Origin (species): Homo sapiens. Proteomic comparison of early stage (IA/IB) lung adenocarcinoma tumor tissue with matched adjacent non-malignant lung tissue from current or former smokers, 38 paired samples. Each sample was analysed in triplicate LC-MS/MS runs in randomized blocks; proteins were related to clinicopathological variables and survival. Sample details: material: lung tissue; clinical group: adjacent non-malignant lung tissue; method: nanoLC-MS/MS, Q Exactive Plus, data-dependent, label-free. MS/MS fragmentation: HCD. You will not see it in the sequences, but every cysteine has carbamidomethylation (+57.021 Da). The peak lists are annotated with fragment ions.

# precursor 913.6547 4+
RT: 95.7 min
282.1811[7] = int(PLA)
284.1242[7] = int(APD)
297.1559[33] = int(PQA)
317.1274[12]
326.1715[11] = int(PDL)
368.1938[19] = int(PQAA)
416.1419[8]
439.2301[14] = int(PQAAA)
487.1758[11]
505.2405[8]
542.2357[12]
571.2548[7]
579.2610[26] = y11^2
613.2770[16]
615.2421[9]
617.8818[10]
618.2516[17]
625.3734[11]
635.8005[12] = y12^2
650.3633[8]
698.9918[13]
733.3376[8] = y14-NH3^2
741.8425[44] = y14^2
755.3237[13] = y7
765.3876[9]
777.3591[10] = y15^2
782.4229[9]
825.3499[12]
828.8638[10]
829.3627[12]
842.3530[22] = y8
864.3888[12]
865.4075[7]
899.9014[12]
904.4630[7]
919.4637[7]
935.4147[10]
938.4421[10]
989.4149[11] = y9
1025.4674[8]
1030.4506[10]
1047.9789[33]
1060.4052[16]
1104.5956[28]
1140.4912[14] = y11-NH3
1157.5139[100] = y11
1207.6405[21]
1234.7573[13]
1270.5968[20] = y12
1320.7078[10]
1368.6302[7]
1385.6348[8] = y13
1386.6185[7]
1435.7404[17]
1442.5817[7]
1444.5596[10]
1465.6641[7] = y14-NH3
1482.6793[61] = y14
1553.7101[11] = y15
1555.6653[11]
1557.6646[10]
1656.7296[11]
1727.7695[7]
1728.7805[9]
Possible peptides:
* Q(deam)DAGACEVNPLACLPQAAACAPDLPAFSHGGFSHN (tentative, 55%)
* QDAGACEVN(deam)PLACLPQAAACAPDLPAFSHGGFSHN (speculative, 25%)
* QDAGACEVNPLACLPQ(deam)AAACAPDLPAFSHGGFSHN (speculative, 5%)
* something unlisted (speculative, 15%)
Positional isomers that this scan does not fully resolve.
Species: Homo sapiens